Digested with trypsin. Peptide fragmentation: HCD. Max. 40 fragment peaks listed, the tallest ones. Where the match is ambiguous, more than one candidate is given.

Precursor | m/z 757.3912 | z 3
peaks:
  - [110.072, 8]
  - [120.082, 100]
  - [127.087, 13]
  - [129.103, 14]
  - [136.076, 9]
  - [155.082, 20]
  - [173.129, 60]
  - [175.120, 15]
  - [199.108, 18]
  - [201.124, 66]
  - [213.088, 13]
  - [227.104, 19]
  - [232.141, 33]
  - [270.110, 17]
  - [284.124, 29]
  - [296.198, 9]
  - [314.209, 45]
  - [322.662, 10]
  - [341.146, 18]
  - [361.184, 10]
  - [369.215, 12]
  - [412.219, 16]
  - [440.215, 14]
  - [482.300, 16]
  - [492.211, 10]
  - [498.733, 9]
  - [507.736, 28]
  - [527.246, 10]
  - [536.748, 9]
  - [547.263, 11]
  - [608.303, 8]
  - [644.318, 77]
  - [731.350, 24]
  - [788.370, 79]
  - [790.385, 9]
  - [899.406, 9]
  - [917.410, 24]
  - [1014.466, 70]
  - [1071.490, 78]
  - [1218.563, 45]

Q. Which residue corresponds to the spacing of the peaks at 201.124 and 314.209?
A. gap=113.085; residue=leucine or isoleucine (L/I); residue mass=113.084

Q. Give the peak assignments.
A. y1 (175.12), y2 (232.14), y3 (361.18), y4 (547.26), y5 (644.32), y5^2+ (322.66), y6 (731.35), y7 (788.37), y8 (917.41), y9 (1014.47), y9^2+ (507.74), y10 (1071.49), y11 (1218.56), b2 (201.12), b3 (314.21), y8-18 (899.41), y9-18^2+ (498.73), y10-18^2+ (527.25), b3-18 (296.20), a2 (173.13), internal-GP-28 (127.09), internal-GP (155.08), internal-PE-28 (199.11), internal-PD (213.09), internal-PE (227.10), internal-GPD (270.11), internal-PDA (284.12), internal-GPDA (341.15), immonium F (120.08)

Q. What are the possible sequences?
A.
- TVLLSVGPDAVFGPEGSPWEGR, confident, 99%

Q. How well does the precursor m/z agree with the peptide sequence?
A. The calculated m/z comes out at 757.3866, for an error of +6.1 ppm.

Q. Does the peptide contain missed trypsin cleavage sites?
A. Zero.

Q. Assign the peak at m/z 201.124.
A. The peak at m/z 201.124 is the ion b2, which here means the first 2 residues (TV), charge 1+.

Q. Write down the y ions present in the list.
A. y1, y2, y3, y4, y5, y6, y7, y8, y9, y10 and y11.